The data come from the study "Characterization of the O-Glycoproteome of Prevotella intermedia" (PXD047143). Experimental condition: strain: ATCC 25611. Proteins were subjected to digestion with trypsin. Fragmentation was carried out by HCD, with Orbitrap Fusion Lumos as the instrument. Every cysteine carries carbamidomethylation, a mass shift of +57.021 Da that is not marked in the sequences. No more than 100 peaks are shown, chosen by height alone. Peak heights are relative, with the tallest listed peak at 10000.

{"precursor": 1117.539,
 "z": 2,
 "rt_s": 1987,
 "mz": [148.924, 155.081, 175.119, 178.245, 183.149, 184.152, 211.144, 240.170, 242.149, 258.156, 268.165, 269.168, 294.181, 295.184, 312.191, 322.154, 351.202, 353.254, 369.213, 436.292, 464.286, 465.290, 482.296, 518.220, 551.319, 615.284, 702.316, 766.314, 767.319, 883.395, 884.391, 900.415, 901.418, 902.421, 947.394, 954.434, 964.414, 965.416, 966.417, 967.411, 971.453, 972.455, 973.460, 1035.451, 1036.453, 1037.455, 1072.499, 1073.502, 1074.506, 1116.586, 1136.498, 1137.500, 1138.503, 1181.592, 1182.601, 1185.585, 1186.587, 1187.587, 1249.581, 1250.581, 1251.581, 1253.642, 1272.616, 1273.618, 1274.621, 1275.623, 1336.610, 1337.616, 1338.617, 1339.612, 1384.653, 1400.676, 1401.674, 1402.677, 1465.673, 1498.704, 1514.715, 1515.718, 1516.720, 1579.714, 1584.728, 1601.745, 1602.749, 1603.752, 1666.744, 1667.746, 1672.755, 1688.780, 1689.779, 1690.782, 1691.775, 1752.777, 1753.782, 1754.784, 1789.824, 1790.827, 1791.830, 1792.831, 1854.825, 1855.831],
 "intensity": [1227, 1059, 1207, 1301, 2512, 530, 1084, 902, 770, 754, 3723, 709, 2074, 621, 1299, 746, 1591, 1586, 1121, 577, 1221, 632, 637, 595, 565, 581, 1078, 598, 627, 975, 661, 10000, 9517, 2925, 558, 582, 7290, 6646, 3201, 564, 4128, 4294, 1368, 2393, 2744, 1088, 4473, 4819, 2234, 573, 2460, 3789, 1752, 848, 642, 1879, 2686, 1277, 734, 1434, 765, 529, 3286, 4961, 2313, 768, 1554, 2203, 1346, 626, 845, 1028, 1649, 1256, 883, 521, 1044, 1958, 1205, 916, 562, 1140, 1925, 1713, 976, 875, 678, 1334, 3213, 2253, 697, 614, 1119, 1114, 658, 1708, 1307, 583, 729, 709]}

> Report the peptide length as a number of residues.
It has 21 residues.

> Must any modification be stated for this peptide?
Yes. Mods: oxidation on M20.

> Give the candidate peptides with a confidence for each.
LGPLTSSNQSLTAPTSNNEM[Oxidation]R
Match confidence: confident

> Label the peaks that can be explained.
{"175.12": "y1+", "240.17": "a3+", "258.16": "y2-CH4SO+", "268.17": "b3+", "269.17": "b3+ M+1", "294.18": "int PLT-H2O", "295.18": "int PLT-H2O M+1", "312.19": "int PLT", "322.15": "y2+", "369.21": "int GPLT", "464.29": "b5-H2O+", "465.29": "b5-H2O+ M+1", "482.30": "b5+", "551.32": "b6-H2O+", "615.28": "y5-CH4SO+", "702.32": "y6-CH4SO+", "766.31": "y6+", "900.42": "y8-CH4SO+", "901.42": "y8-CH4SO+ M+1", "902.42": "y8-CH4SO+ M+2", "947.39": "y8-NH3+", "964.41": "y8+", "965.42": "y8+ M+1", "966.42": "y8+ M+2", "971.45": "y9-CH4SO+", "972.46": "y9-CH4SO+ M+1", "973.46": "y9-CH4SO+ M+2", "1035.45": "y9+", "1036.45": "y9+ M+1", "1037.46": "y9+ M+2", "1072.50": "y10-CH4SO+", "1073.50": "y10-CH4SO+ M+1", "1074.51": "y10-CH4SO+ M+2", "1136.50": "y10+", "1185.59": "y11-CH4SO+", "1186.59": "y11-CH4SO+ M+1", "1187.59": "y11-CH4SO+ M+2", "1249.58": "y11+", "1253.64": "b13-NH3+", "1272.62": "y12-CH4SO+", "1273.62": "y12-CH4SO+ M+1", "1274.62": "y12-CH4SO+ M+2", "1275.62": "y12-CH4SO+ M+3", "1336.61": "y12+", "1337.62": "y12+ M+1", "1338.62": "y12+ M+2", "1339.61": "y12+ M+3", "1400.68": "y13-CH4SO+", "1401.67": "y13-CH4SO+ M+1", "1402.68": "y13-CH4SO+ M+2", "1514.72": "y14-CH4SO+", "1601.75": "y15-CH4SO+", "1602.75": "y15-CH4SO+ M+1", "1603.75": "y15-CH4SO+ M+2", "1688.78": "y16-CH4SO+", "1752.78": "y16+", "1753.78": "y16+ M+1", "1754.78": "y16+ M+2", "1789.82": "y17-CH4SO+"}

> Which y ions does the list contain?
y1, y2, y6, y8, y9, y10, y11, y12 and y16.

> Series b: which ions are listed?
b3 and b5.

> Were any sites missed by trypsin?
Zero missed sites.